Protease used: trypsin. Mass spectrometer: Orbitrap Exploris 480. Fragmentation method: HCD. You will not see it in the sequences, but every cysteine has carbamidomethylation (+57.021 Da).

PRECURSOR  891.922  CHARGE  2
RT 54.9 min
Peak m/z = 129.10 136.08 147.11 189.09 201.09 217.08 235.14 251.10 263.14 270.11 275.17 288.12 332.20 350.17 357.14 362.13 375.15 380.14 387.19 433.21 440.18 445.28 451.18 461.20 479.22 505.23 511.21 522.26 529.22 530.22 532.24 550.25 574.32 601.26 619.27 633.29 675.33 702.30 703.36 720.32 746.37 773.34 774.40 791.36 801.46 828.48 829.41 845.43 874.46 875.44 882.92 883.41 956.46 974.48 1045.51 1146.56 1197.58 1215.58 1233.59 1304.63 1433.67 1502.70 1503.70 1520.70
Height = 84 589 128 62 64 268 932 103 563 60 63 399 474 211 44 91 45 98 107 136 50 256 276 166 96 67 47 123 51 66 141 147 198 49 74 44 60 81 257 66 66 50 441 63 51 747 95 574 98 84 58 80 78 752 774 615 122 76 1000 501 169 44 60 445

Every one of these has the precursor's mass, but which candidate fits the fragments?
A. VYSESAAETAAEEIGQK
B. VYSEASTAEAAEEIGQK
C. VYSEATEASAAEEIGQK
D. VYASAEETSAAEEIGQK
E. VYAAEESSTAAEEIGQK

Pick B, VYSEASTAEAAEEIGQK. Counting the matched b and y ions gives 15 for A, 19 for B, 16 for C, 10 for D and 10 for E.

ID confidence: confident, 99%
Fragment matches:
- y1-H2O, 129.10
- Y immonium, 136.08
- y1, 147.11
- internal ST, 189.09
- internal EA, 201.09
- internal SE, 217.08
- a2, 235.14
- internal YS, 251.10
- b2, 263.14
- internal SEA-H2O, 270.11
- y2, 275.17
- internal SEA, 288.12
- y3, 332.20
- b3, 350.17
- internal YSE-H2O, 362.13
- internal SEAS, 375.15
- internal YSE, 380.14
- y4, 445.28
- b4-H2O, 461.20
- b4, 479.22
- a5, 522.26
- b5-H2O, 532.24
- b5, 550.25
- y5, 574.32
- b6-H2O, 619.27
- y6, 703.36
- b7-H2O, 720.32
- y7, 774.40
- b8-H2O, 791.36
- y8, 845.43
- p-H2O++, 882.92
- p-NH3++, 883.41
- y9-H2O, 956.46
- y9, 974.48
- y10, 1045.51
- y11, 1146.56
- y12-H2O, 1215.58
- y12, 1233.59
- y13, 1304.63
- y14, 1433.67
- y15-H2O, 1502.70
- y15-H2O iso1, 1503.70
- y15, 1520.70